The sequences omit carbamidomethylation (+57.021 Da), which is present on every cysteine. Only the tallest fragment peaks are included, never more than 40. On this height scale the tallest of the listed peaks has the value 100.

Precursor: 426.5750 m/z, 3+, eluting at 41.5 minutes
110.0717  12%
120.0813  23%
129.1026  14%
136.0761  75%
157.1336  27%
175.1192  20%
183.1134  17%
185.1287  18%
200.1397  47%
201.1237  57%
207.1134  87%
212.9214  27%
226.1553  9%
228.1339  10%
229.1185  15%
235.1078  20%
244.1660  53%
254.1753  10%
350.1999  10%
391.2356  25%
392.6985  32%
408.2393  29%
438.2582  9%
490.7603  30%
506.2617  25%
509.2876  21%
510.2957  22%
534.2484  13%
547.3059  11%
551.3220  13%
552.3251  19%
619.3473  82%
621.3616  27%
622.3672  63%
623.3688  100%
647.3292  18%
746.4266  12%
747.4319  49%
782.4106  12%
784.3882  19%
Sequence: LALPVHIQACR
Estimated probability: 99%
Also possible: n/a
Monoisotopic mass: 1276.7074 Da
Error: -3.3 ppm
Matched intensity: 17%
Bonds covered: 6 of 10
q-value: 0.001
Observed mass: 1276.703 Da
Specificity: one end was not made by the enzyme
Identified fragments:
392.6985,y6^2
490.7603,y8^2
157.1336,a2
175.1192,y1
784.3882,y6
185.1287,b2
647.3292,y5
534.2484,y4
110.0717,imm(H)
547.3059,y9^2

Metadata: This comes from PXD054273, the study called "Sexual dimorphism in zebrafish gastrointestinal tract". The sample material stems from Danio rerio. Recorded for this sample: material: gastrointestinal tract. Digestion of the proteins employed trypsin. Acquisition details: instrument Q Exactive HF, fragmentation HCD.